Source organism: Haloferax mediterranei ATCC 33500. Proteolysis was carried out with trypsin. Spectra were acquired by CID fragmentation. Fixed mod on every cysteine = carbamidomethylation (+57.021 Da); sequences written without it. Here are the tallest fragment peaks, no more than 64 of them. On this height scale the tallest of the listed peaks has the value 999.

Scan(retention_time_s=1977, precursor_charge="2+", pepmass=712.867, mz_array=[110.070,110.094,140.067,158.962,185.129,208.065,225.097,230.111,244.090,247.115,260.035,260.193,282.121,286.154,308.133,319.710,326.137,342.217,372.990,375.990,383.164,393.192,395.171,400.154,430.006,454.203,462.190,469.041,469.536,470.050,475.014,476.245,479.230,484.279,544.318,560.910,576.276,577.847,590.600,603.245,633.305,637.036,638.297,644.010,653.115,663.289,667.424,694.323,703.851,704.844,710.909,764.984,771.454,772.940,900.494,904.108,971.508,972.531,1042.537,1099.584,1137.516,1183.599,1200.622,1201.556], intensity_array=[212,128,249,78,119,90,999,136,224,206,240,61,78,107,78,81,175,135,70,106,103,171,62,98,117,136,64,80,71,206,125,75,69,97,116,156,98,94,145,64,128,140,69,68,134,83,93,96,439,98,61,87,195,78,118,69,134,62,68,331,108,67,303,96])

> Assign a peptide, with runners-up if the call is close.
SHTGAAEGGINAALR
Match confidence: firm, 99%

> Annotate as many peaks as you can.
110.070: Imm-H
225.097: b2
230.111: int. TGA
244.090: int. EGG
308.133: b3-H2O
342.217: y3-NH3
383.164: b4
454.203: b5
544.318: y5
703.851: prec-H2O++
771.454: y8
900.494: y9
971.508: y10
1099.584: y12
1137.516: b13
1183.599: y13-NH3
1200.622: y13

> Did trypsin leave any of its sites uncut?
Missed cleavages: none.

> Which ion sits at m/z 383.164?
m/z 383.164 is labelled b4, which refers to the first 4 residues (SHTG), charge 1+.

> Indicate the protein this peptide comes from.
succinate dehydrogenase (sdhA, I3R8D5), residues 40 to 54.